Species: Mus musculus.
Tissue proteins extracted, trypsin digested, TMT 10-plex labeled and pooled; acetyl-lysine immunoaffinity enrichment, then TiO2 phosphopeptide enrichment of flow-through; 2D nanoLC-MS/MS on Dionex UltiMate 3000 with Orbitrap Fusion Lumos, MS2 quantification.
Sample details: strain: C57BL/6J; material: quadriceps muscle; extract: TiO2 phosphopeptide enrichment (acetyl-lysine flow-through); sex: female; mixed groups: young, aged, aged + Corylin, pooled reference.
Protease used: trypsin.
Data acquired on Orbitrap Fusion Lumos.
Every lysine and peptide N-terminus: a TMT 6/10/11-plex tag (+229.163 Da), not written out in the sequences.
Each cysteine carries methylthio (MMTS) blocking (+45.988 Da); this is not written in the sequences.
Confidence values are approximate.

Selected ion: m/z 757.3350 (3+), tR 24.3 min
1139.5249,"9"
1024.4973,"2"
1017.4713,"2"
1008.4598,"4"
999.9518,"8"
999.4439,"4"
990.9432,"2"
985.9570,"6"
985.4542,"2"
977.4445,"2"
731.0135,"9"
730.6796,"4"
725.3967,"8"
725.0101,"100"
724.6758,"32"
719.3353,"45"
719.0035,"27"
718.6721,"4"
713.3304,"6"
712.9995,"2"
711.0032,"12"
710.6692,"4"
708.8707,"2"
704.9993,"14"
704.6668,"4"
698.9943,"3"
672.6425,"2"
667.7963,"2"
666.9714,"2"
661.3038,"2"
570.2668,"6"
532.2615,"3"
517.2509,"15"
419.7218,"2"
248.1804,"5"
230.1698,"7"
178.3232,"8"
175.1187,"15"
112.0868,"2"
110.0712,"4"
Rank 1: GHREEGEDFS[+79.9663]REYGHR
Confidence: probable, 90%
Formula: C89[13C]4H138N30[15N]O34P; Monoisotopic mass: 2268.9865 Da; Mass error: -1.4 ppm; Bond coverage: 6 of 15; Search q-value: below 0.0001; From protein: Histidine rich calcium binding protein (Hrc, G5E8J6); Taxon: Mus musculus; Measured neutral mass: 2268.983 Da; Order not fixed by the main ion series: G1-E5, G6-E7, F9-R11, Y13-H15
Matched peaks:
1139.5249,"9" <b8>
1024.4973,"2" <b7>
1017.4713,"2" <unknown>
1008.4598,"4" <unknown>
999.9518,"8" <unknown>
999.4439,"4" <unknown>
990.9432,"2" <unknown>
985.9570,"6" <unknown>
985.4542,"2" <unknown>
977.4445,"2" <unknown>
731.0135,"9" <unknown>
730.6796,"4" <unknown>
725.3967,"8" <unknown>
725.0101,"100" <unknown>
724.6758,"32" <prec-H3PO4+++>
719.3353,"45" <unknown>
719.0035,"27" <unknown>
718.6721,"4" <unknown>
713.3304,"6" <unknown>
712.9995,"2" <unknown>
711.0032,"12" <unknown>
710.6692,"4" <unknown>
708.8707,"2" <unknown>
704.9993,"14" <unknown>
704.6668,"4" <unknown>
698.9943,"3" <unknown>
672.6425,"2" <unknown>
667.7963,"2" <y11-H3PO4++>
666.9714,"2" <unknown>
661.3038,"2" <y5>
570.2668,"6" <b8++>
532.2615,"3" <y4>
517.2509,"15" <y8-H3PO4++>
419.7218,"2" <b5++>
248.1804,"5" <unknown>
230.1698,"7" <whole tag>
178.3232,"8" <unknown>
175.1187,"15" <y1>
112.0868,"2" <imm R-NH3>
110.0712,"4" <imm H>